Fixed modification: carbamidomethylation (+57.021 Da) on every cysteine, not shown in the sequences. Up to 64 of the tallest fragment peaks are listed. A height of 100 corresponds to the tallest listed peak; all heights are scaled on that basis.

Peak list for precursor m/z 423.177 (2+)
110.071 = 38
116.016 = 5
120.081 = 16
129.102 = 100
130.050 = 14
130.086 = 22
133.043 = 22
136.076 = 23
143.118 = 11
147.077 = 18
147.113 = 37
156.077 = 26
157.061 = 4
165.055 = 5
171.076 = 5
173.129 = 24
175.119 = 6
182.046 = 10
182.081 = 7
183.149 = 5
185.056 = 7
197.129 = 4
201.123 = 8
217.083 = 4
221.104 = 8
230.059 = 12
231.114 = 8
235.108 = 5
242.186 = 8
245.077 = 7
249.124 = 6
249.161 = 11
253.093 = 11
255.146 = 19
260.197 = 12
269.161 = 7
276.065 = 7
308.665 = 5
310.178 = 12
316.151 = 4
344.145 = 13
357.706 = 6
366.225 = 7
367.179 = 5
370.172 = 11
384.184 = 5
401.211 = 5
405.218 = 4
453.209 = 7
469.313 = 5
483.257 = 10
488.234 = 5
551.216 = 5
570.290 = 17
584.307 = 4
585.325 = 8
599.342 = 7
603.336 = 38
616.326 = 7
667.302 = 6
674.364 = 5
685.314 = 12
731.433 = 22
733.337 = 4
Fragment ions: 255.146 is y2 +HV; 370.172 is y3 +D; 483.257 is y4 +L; 570.290 is y5 +S; 685.314 is y6 +D; 276.065 is b2 +CD; 667.302 is y6-H2O; 133.043 is a1; 110.071 is Imm-H
Sequences that fit:
1. CDSLDHV (80%)
Measured neutral mass: 844.339 Da

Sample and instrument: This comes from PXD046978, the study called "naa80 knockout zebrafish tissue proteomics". The biological source of the sample is Danio rerio. Tissue lysis in NP-40 buffer, reduction/alkylation, protein aggregation capture on magnetic beads, trypsin/LysC digestion, C18 desalting; nanoLC 50 cm C18, 195 min gradient, Orbitrap Exploris 480 DDA Top15 HCD. The sample: material: gut; genotype: wild type. For digestion, trypsin was used. Mass spectrometer Orbitrap Exploris 480, fragmentation HCD.